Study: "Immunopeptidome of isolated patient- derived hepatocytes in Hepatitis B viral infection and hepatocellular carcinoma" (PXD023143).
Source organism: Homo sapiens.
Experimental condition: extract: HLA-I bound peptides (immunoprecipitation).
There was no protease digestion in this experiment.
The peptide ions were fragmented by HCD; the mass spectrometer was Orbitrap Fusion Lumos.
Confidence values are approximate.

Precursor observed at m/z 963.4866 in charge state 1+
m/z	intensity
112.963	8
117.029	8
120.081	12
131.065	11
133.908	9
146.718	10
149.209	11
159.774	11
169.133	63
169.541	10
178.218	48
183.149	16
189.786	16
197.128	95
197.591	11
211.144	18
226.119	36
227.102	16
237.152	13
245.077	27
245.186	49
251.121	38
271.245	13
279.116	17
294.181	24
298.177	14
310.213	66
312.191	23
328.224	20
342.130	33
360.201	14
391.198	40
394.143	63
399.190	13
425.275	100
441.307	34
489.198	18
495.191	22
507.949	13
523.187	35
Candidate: MFDEPVLL
Estimated confidence: probable, 95%
Mass error: +1.1 ppm | Protein: E3 ubiquitin-protein ligase MYCBP2 (MYCBP2, O75592) | Residues: 1318-1325 | Taxon: Homo sapiens
What each peak is:
  120.081 Imm-F
  245.186 y2
  251.121 a2
  279.116 b2
  310.213 internal PVL
  342.130 internal DEP
  394.143 b3
  441.307 y4
  489.198 internal FDEP
  495.191 a4
  523.187 b4